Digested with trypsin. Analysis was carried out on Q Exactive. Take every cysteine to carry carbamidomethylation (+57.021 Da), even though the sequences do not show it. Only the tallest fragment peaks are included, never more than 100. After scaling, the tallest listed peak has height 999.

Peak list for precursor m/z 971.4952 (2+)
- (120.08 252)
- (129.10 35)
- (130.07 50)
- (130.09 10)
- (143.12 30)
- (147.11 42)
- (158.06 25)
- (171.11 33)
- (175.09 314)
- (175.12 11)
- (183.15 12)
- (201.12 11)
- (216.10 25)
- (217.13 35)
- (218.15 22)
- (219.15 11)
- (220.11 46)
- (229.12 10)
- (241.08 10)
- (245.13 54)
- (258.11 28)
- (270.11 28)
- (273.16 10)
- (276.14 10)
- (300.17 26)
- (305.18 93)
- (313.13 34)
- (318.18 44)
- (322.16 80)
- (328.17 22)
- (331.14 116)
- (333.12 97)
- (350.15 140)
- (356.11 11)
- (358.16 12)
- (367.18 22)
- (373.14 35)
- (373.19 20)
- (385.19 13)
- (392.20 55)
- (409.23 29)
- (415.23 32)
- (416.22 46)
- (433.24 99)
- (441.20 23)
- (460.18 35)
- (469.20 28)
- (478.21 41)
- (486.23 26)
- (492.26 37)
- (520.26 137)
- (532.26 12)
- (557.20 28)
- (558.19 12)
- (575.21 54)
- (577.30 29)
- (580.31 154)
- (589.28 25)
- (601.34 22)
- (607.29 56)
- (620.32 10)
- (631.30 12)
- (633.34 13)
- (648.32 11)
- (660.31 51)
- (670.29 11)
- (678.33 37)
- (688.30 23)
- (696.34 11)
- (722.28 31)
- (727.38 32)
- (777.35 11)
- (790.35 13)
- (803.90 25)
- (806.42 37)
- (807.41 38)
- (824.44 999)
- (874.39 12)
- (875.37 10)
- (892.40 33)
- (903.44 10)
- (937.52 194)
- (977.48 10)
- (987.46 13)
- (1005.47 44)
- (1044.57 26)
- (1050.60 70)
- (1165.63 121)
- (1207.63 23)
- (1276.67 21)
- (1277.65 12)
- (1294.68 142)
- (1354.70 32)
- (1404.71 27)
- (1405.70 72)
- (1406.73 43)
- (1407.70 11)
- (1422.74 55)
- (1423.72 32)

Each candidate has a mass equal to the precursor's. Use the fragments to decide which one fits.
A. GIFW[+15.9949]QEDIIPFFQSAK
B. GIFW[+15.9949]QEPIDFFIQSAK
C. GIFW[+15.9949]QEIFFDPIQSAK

Answer: A

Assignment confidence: probable
Peak labels:
120.08 → Imm-F
129.10 → y_1-H2O
130.09 → y_1-NH3
143.12 → a_2
147.11 → y_1
171.11 → b_2
201.12 → y_2-NH3
216.10 → internal QS
217.13 → internal PF-CO
218.15 → y_2
229.12 → internal DI
245.13 → internal PF
258.11 → internal QE
276.14 → internal FQ
300.17 → b_3-H2O
305.18 → y_3
318.18 → b_3
322.16 → internal FW[+15.9949]-CO
331.14 → internal W[+15.9949]Q
350.15 → internal FW[+15.9949]
358.16 → internal EDI
373.14 → internal QED
392.20 → internal PFF
415.23 → y_4-H2O
416.22 → y_4-NH3
433.24 → y_4
460.18 → internal W[+15.9949]QE
478.21 → internal FW[+15.9949]Q
486.23 → internal QEDI
492.26 → a_4
520.26 → b_4
575.21 → internal W[+15.9949]QED
580.31 → y_5
607.29 → internal PFFQS
620.32 → a_5
631.30 → b_5-NH3
648.32 → b_5
678.33 → internal PFFQSA
727.38 → y_6
777.35 → b_6
803.90 → y_13-H2O^2
806.42 → y_7-H2O
807.41 → y_7-NH3
824.44 → y_7
874.39 → b_7-H2O
875.37 → b_7-NH3
892.40 → b_7
937.52 → y_8
977.48 → a_8
987.46 → b_8-H2O
1005.47 → b_8
1050.60 → y_9
1165.63 → y_10
1276.67 → y_11-H2O
1277.65 → y_11-NH3
1294.68 → y_11
1404.71 → y_12-H2O
1405.70 → y_12-NH3
1422.74 → y_12